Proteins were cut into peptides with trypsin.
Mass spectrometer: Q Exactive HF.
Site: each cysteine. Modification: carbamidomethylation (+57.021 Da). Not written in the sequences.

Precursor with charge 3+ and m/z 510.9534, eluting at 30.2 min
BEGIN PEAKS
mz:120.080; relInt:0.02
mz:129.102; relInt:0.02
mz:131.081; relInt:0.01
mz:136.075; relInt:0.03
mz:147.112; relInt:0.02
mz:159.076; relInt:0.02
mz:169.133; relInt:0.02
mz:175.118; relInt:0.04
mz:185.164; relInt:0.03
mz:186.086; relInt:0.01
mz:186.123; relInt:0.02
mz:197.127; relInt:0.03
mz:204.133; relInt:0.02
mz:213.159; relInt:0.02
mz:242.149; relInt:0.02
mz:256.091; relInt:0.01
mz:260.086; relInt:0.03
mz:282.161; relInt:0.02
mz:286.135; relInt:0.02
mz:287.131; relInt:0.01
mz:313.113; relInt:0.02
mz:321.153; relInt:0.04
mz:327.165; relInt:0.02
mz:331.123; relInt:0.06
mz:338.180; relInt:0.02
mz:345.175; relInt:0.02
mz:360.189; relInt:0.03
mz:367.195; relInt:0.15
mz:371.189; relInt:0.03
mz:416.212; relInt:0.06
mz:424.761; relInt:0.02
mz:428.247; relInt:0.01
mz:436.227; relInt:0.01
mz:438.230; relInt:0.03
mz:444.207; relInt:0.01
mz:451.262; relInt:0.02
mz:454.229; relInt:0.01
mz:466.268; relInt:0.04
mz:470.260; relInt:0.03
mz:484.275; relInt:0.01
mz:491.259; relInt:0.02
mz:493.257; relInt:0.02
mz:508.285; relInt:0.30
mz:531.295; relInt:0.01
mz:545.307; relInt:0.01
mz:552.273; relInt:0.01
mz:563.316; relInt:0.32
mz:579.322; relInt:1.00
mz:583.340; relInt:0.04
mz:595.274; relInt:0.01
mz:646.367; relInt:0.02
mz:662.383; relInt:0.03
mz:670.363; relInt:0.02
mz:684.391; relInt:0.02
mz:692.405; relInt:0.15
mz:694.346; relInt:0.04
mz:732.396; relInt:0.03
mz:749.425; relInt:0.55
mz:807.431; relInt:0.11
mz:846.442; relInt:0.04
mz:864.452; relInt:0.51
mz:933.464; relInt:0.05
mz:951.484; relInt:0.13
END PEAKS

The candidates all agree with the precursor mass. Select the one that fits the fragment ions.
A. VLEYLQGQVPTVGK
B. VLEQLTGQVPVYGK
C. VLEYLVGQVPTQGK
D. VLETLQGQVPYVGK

Answer: B

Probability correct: 0.99
Assigned peaks: y1 (147.112), y2 (204.133), y3 (367.195), y4 (466.268), y5 (563.316), y5^2 (282.161), y6 (662.383), y10^2 (531.295), b2 (213.159), b4 (470.260), b5 (583.340), b6 (684.391), y1-H2O (129.102), y2-H2O (186.123), a2 (185.164), Imm-Y (136.075)